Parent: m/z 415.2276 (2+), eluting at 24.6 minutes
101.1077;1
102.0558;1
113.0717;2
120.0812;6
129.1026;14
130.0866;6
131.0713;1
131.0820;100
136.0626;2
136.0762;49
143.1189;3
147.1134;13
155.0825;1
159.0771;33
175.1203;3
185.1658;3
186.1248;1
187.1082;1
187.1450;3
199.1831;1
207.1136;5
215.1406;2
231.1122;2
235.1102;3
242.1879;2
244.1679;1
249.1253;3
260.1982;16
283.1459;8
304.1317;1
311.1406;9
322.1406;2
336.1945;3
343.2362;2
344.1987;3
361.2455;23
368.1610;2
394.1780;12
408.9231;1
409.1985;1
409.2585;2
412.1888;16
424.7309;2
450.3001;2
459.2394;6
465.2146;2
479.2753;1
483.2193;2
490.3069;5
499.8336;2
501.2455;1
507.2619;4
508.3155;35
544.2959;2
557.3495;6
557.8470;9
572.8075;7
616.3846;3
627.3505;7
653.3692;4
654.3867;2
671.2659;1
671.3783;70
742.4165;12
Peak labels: 147.1134 = y1; 260.1982 = y2; 361.2455 = y3; 508.3155 = y4; 671.3783 = y5; 336.1945 = y5 2+; 742.4165 = y6; 159.0771 = b2; 322.1406 = b3; 129.1026 = y1-H2O; 130.0866 = y1-NH3; 242.1879 = y2-H2O; 343.2362 = y3-H2O; 490.3069 = y4-H2O; 653.3692 = y5-H2O; 304.1317 = b3-H2O; 131.0820 = a2; 187.1450 = TL-CO internal; 207.1136 = AY-CO internal; 215.1406 = TL internal; 231.1122 = FT-H2O internal; 235.1102 = AY internal; 249.1253 = FT internal; 283.1459 = YF-CO internal; 311.1406 = YF internal; 394.1780 = YFT-H2O internal; 412.1888 = YFT internal; 101.1077 = imm. K; 120.0812 = imm. F; 136.0762 = imm. Y
Assignment: SAYFTLK
ID confidence: 0.99
Modified residues: none
Monoisotopic mass: 828.4382 Da
Intensity explained: 84%
Cleavages seen: 6 of 6
Measured neutral mass: 828.441 Da
Peptide ends: one end was not made by the enzyme

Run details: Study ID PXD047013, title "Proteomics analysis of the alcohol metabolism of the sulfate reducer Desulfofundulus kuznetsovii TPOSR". The sample was taken from Desulfofundulus sp. TPOSR. Recorded for this sample: strain: TPOSR (DSM 110707); genome: GCF_011393055.1; material: cells; treatment: lactate (20 mM) as electron donor; time: mid-exponential phase. Protease for the digest: trypsin. How were the spectra acquired? On Orbitrap Exploris 480, using HCD.